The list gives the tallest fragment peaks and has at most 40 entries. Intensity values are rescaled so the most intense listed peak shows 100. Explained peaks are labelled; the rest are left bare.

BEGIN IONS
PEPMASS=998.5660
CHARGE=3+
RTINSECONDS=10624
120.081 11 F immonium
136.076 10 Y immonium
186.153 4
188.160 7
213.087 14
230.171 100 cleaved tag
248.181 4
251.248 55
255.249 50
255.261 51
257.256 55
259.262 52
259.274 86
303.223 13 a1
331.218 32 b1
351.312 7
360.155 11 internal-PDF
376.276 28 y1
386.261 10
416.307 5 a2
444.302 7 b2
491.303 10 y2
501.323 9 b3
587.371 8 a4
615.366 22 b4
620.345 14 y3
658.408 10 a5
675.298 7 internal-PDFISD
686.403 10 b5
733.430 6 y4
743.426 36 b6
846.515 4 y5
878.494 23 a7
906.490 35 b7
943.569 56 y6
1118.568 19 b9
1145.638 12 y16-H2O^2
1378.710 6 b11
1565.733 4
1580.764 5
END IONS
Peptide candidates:
1. [+229.1629]-TIGNAGYPDFISDIK[+229.1629]PILEDK[+229.1629]	very high, 99%
PTMs: a TMT 6/10/11-plex tag on the N-terminus, a TMT 6/10/11-plex tag on K15 and a TMT 6/10/11-plex tag on K21
Formula: C129[13C]12H224N27[15N]3O40
Monoisotopic mass: 2992.6730 Da
Explained intensity: 55%
From protein: Vitellogenin (MGAL_10B083961, A0A8B6F3S5)

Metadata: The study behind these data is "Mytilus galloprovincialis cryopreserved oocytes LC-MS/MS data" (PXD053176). The sample was prepared from Mytilus galloprovincialis. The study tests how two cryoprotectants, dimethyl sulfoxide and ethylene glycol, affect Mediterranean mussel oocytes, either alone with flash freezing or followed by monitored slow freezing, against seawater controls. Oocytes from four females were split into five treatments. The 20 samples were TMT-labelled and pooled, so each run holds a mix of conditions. Experimental condition: material: oocytes; multiplexed conditions: seawater control, DMSO 1.5 M, ethylene glycol 1.5 M, each cryoprotectant with flash freezing or monitored slow freezing; fraction: 6. The digesting enzyme was trypsin. Spectra were acquired on LTQ Orbitrap Elite.